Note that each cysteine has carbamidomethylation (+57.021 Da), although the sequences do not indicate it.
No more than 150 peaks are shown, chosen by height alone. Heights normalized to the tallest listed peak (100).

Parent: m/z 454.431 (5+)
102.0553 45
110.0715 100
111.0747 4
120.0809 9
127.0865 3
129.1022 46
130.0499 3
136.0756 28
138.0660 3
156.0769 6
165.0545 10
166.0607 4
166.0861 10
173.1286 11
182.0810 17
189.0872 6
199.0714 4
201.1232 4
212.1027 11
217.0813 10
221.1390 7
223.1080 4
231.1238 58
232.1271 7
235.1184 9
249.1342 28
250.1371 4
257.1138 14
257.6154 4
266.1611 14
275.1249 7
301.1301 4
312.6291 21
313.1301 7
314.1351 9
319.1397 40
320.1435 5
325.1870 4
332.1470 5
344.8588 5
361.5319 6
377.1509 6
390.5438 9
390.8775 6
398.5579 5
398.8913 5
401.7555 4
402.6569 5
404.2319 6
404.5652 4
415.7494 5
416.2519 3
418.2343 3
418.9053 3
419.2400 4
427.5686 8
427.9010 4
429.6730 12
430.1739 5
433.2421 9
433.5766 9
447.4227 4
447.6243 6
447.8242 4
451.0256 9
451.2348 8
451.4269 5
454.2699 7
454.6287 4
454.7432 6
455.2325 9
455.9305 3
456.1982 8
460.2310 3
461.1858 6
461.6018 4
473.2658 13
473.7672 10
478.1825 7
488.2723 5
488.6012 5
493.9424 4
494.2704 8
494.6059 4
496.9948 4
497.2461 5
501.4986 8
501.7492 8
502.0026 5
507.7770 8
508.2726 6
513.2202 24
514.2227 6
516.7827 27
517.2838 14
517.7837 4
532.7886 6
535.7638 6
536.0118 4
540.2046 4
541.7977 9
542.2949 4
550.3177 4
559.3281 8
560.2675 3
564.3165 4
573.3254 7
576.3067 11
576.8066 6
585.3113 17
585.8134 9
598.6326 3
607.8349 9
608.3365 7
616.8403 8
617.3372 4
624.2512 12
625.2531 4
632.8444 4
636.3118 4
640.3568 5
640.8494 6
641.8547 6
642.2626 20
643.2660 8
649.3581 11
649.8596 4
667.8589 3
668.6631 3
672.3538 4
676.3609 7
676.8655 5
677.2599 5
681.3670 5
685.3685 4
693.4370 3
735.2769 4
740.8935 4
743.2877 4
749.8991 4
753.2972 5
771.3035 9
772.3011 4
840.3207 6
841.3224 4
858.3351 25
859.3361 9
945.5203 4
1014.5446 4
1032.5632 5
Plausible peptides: {"KHPNIVRLHDSISEEGHHY": "99%"}
Modified residues: none | Calculated mass: 2267.1196 Da | Matched intensity: 49% | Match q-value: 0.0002 | Protein: Calcium/calmodulin-dependent protein kinase type II subunit alpha (CAMK2A, Q9UQM7) | Taxon: Homo sapiens | Order not fixed by the main ion series: K1-H2, P3-I5, V6-D10
Fragment ions: 110.0715 [H immonium] | 102.0553 [E immonium] | 319.1397 [y2] | 249.1342 [b2-NH3] | 136.0756 [Y immonium] | 858.3351 [y7] | 513.2202 [y4] | 312.6291 [y5-H2O++] | 642.2626 [y5] | 182.0810 [y1] | 266.1611 [b2] | 257.1138 [y4++] | 429.6730 [y7++] | 624.2512 [y5-H2O] | 173.1286 [int SI-CO] | 212.1027 [int PN] | 649.3581 [b11++] | 217.0813 [int SE] | 771.3035 [y6] | 859.3361 [y7 iso1] | 433.2421 [b11+++] | 451.0256 [parent-NH3^5] | 235.1184 [int HP] | 433.5766 [b11+++ iso1] | 456.1982 [y3] | 643.2660 [y5 iso1] | 313.1301 [y5-H2O++ iso1] | 275.1249 [int HH] | 404.2319 [b10+++] | 189.0872 [int SE-CO] | 514.2227 [y4 iso1] | 461.1858 [int EGHH] | 377.1509 [y6-H2O++] | 640.8494 [b11-NH3++] | 840.3207 [y7-H2O] | 332.1470 [int GHH] | 753.2972 [y6-H2O] | 430.1739 [y7++ iso1] | 320.1435 [y2 iso1] | 640.3568 [b11-H2O++] | 649.8596 [b11++ iso1] | 301.1301 [y2-H2O] | 201.1232 [int SI] | 404.5652 [b10+++ iso1] | 841.3224 [y7-H2O iso1] | 772.3011 [y6 iso1] | 257.6154 [y4++ iso1] | 625.2531 [y5-H2O iso1] | 111.0747 [H immonium iso1] | 250.1371 [b2-NH3 iso1] | 199.0714 [int SE-H2O] | 325.1870 [int PNI] | 460.2310 [b4-NH3] | 560.2675 [y14+++] | 693.4370 [int PNIVRL]

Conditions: Taxonomy: Homo sapiens. The sample: material: prefrontal cortex, sarkosyl-insoluble filament extract; clinical group: FTLD-TDP type C; extract: sarkosyl-insoluble, chymotrypsin digest; fraction: 4. Proteolytic enzyme: chymotrypsin. Mass spectrometer: Q Exactive Plus. Fragmentation method: HCD.